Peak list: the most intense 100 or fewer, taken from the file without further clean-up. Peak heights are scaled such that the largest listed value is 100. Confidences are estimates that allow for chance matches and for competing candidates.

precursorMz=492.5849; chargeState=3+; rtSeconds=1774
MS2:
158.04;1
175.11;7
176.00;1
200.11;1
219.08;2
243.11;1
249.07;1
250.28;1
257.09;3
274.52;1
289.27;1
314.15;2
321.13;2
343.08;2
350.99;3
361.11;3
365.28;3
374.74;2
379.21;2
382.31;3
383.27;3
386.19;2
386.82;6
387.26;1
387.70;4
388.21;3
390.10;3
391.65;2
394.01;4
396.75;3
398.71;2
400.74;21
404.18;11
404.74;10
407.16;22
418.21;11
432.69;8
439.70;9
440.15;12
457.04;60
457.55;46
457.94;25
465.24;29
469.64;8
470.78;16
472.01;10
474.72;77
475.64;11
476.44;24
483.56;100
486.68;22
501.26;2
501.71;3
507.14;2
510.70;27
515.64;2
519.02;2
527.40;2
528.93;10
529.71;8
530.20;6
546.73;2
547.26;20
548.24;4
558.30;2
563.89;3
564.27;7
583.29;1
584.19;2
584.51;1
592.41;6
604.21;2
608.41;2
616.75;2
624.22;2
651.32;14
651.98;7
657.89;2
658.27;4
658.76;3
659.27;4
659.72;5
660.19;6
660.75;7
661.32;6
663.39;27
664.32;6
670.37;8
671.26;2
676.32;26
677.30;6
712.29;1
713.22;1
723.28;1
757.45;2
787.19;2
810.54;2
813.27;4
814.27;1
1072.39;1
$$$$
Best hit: [TMTpro]-VTSAHEEGGER - 99%
Mods: a TMTpro tag on the N-terminus
Elemental formula: C54[13C]7H99N17[15N]2O23
Calculated mass: 1474.7337 Da
Mass error: -0.5 ppm
Intensity explained: 26%
Bond coverage: 8 of 10
Neutral mass: 1474.733 Da
Ion assignments:
y1: 175.11
y3: 361.11
b5²⁺: 400.74
b1: 404.18
y7²⁺: 407.16
y4: 418.21
b6²⁺: 465.24
y5: 547.26
y5 iso1: 548.24
b8²⁺: 558.30
b3: 592.41
b10²⁺: 651.32
y6-H2O: 658.27
y6-NH3: 659.27
b4: 663.39
b4 iso1: 664.32
y6: 676.32
y6 iso1: 677.30
y7: 813.27
y7 iso1: 814.27

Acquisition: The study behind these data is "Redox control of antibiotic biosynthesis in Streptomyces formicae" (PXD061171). The sample was sourced from Streptomyces formicae. Sample conditions: material: whole-cell biomass; medium: SFM agar; time: 5 days growth. The digesting enzyme was trypsin. Spectra were recorded on Orbitrap Eclipse using CID fragmentation. The fragment scans are low resolution (about ±0.5 m/z).